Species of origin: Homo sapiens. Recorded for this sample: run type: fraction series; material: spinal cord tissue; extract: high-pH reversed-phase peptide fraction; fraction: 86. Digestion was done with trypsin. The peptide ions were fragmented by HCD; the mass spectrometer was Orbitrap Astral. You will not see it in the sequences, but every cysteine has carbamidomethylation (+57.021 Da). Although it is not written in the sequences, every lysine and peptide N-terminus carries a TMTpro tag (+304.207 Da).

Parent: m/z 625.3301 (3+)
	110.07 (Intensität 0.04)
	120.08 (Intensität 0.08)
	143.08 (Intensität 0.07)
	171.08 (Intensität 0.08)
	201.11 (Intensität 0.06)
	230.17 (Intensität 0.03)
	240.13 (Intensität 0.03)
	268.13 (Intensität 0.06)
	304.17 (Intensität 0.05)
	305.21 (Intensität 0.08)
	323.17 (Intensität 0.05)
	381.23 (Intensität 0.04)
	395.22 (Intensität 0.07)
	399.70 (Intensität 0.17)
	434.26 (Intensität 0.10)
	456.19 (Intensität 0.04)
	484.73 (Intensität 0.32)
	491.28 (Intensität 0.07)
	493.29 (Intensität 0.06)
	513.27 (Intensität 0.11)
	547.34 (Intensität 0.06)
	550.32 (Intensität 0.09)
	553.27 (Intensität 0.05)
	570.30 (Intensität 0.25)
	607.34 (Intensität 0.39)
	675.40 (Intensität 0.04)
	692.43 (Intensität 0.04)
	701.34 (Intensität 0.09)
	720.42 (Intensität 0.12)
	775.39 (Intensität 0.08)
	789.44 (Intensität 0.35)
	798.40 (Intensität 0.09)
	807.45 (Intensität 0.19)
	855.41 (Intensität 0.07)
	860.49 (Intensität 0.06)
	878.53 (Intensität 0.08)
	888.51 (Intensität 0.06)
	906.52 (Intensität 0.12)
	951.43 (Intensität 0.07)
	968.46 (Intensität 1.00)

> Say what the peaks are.
y5 513.27; y6 +G 570.30; y7 +M 701.34; y8 +P 798.40; y8++ 399.70; y9 +G 855.41; y10 +P(+15.99) 968.46; y10++ 484.73; b2 +ST 493.29; b3 +G 550.32; b4 +G 607.34; b5 +I 720.42; b6 +S 807.45; b7 +V 906.52; y6-NH3 553.27; y10-NH3 951.43; b6-H2O 789.44; b7-H2O 888.51; a5 692.43; a7 878.53; internal P(+15.99)G-CO 143.08; internal P(+15.99)G 171.08; internal P(+15.99)GP 268.13; internal P(+15.99)GPMG 456.19; cleaved tag 305.21

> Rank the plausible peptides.
1. STGGISVP(+15.99)GPMGPSGPR - 99%

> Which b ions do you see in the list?
b2, b3, b4, b5, b6 and b7.

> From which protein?
Collagen alpha-1(I) chain (COL1A1, P02452), residues 171 to 187.

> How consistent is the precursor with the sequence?
Calculated m/z: 625.3302; error: -0.2 ppm.

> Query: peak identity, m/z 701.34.
You are looking at y7 at m/z 701.34, which corresponds to the last 7 residues (MGPSGPR), charge 1+.